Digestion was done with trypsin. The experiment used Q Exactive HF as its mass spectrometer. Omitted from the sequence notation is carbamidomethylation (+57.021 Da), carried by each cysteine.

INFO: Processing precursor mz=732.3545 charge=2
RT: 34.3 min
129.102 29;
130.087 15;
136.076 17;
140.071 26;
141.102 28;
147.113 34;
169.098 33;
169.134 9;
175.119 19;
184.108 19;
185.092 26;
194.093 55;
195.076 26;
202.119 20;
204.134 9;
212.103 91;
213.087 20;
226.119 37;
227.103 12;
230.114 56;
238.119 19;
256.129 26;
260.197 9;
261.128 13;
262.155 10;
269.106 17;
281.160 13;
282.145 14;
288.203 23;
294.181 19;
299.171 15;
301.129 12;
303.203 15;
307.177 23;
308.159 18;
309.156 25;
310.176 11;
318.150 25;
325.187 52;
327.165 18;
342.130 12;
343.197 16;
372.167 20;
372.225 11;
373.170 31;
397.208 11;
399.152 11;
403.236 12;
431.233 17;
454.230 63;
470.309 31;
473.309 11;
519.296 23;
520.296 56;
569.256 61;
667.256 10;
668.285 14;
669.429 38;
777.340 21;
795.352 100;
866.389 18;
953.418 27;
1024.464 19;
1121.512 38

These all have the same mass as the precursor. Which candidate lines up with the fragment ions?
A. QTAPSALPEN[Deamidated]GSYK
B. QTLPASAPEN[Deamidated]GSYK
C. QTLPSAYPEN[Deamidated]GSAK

Answer: B

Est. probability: 0.99
Peak identities:
147.113: y1
310.176: y2
397.208: y3
454.230: y4
569.256: y5
795.352: y7
866.389: y8
953.418: y9
1024.464: y10
1121.512: y11
230.114: b2
343.197: b3
129.102: y1-H2O
130.087: y1-NH3
777.340: y7-H2O
212.103: b2-H2O
213.087: b2-NH3
325.187: b3-H2O
202.119: a2
141.102: internal PA-CO
169.098: internal PA
227.103: internal PE
238.119: internal PAS-H2O
256.129: internal PAS
327.165: internal PASA
342.130: internal PEN[Deamidated]
399.152: internal PEN[Deamidated]G
136.076: Imm-Y